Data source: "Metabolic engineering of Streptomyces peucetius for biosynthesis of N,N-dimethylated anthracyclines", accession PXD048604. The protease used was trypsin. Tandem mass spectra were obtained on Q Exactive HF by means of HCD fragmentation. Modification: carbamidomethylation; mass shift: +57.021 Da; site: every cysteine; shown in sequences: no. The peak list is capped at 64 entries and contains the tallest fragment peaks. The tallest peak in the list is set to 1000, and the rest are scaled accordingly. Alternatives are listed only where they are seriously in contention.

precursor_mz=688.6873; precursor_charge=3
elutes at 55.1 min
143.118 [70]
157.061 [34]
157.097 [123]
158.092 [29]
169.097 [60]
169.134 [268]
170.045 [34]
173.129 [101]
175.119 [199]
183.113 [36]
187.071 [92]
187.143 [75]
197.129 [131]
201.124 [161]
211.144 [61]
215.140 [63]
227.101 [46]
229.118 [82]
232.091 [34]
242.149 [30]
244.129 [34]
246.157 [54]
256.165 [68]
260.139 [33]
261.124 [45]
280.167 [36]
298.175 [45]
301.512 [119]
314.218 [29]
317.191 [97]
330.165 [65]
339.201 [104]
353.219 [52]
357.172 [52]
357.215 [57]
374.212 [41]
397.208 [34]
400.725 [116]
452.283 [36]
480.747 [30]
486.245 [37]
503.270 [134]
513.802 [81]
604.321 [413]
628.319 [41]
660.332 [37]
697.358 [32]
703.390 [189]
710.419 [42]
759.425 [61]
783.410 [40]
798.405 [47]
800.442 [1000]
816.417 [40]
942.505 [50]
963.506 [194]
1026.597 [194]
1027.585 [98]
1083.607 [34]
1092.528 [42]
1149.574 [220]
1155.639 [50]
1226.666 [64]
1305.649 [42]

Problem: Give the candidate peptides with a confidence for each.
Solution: GVVTLDSSGVGEYPVTWAAR
Certainty: high

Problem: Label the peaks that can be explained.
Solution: 800.442: y7 | 604.321: y5 | 169.134: int PV-CO | 1149.574: y10 | 175.119: y1 | 963.506: y8 | 703.390: y6 | 201.124: int VT | 503.270: y4 | 197.129: int PV | 157.097: b2 | 400.725: y7++ | 339.201: b4-H2O | 173.129: int VT-CO | 317.191: y3 | 187.071: int GE | 229.118: int LD | 187.143: int TL-CO | 256.165: b3 | 330.165: int TLD | 215.140: int TL | 357.215: b4 | 246.157: y2 | 798.405: b9-H2O | 261.124: int YP | 298.175: int PVT | 1305.649: y12 | 816.417: b9 | 783.410: y7-NH3 | 486.245: y4-NH3 | 452.283: b5-H2O | 183.113: int VT-H2O | 280.167: int PVT-H2O | 232.091: int SSG | 244.129: int SGV | 158.092: y1-NH3

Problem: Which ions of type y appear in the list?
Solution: y1, y2, y3, y4, y5, y6, y7, y8, y10 and y12.

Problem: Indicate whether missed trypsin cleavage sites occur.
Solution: There are none.

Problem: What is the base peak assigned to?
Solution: The ion observed at m/z 800.442 is y7. It represents the last 7 residues (PVTWAAR), charge 1+.